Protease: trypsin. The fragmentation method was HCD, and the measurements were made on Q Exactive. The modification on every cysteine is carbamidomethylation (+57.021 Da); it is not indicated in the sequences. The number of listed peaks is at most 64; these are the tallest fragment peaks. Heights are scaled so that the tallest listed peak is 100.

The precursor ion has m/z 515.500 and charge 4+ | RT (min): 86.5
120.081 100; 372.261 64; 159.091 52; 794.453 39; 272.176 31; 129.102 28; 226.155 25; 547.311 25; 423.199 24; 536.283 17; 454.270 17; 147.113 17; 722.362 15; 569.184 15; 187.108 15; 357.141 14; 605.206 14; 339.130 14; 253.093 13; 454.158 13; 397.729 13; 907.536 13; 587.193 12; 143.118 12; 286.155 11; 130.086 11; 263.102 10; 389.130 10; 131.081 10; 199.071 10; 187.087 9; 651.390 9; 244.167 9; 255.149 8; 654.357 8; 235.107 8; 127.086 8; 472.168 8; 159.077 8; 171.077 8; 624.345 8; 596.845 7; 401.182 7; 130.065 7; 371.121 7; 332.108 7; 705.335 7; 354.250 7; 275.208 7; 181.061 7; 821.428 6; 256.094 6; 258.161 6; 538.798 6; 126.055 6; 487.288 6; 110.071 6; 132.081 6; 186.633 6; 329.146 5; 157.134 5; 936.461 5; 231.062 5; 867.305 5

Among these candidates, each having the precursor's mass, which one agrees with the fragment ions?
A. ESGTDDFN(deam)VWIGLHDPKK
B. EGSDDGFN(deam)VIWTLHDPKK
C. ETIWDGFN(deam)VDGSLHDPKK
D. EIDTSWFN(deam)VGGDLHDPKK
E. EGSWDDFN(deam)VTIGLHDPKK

It's A: ESGTDDFN(deam)VWIGLHDPKK.

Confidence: 0.98
Peak identities: 120.08 [immonium F], 372.26 [y3], 159.09 [immonium W], 794.45 [y7], 129.10 [y1-H2O], 226.16 [int(PK)], 547.31 [y9++], 423.20 [int(GLHD)], 454.27 [y8++], 147.11 [y1], 357.14 [b4-H2O], 605.21 [b6], 253.09 [int(HD)], 397.73 [y7++], 907.54 [y8], 587.19 [b6-H2O], 286.16 [int(VW)], 130.09 [y1-NH3], 263.10 [int(DF)], 389.13 [int(GTDD)], 131.08 [int(GT-CO)], 199.07 [b2-H2O], 654.36 [y11++], 235.11 [int(DF-CO)], 472.17 [b5-H2O], 159.08 [int(GT)], 624.35 [y5], 596.85 [y10++], 401.18 [int(N(deam)VW)], 332.11 [int(TDD)], 354.25 [y3-H2O], 275.21 [y2], 256.09 [b3-H2O], 258.16 [int(VW-CO)], 538.80 [y9-NH3++], 487.29 [y4], 110.07 [immonium H], 186.63 [y3++], 231.06 [int(DD)], 867.31 [b8]